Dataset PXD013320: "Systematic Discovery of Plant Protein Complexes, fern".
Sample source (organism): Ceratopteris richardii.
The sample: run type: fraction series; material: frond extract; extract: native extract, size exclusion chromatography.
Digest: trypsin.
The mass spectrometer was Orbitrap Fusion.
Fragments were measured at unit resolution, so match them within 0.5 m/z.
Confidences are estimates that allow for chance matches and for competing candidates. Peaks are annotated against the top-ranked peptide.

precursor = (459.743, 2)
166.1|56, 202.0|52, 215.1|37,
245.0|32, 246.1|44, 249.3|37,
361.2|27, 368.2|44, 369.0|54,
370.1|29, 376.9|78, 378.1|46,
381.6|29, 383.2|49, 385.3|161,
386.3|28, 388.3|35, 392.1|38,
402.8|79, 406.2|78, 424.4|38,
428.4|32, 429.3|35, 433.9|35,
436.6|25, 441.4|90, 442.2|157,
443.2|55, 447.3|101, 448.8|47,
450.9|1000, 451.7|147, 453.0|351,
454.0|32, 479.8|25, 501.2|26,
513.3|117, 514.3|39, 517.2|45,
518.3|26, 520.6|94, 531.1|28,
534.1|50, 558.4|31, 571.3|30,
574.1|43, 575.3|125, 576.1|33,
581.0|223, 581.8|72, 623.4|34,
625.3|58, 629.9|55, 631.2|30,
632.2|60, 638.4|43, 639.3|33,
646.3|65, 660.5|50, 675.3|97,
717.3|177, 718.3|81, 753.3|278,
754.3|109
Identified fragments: 202.0 -> b2 | 368.2 -> y3-NH3 | 385.3 -> y3 | 386.3 -> y3 iso1 | 406.2 -> b4 | 450.9 -> precursor-H2O²⁺ | 513.3 -> y4 | 514.3 -> y4 iso1 | 517.2 -> b5-NH3 | 534.1 -> b5 | 631.2 -> b6 | 660.5 -> y5 | 717.3 -> y6 | 718.3 -> y6 iso1
Matches:
* NSGFQPLR [very strong, 99%]
Elemental formula: C40H63N13O12
Calculated mass: 917.4719 Da
Share of listed intensity explained: 36%
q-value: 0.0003
From protein: N-acyl-aliphatic-L-amino acid amidohydrolase (KP509_15G005100, A0A8T2T0R0)
Location: 150-157
Taxon: Ceratopteris richardii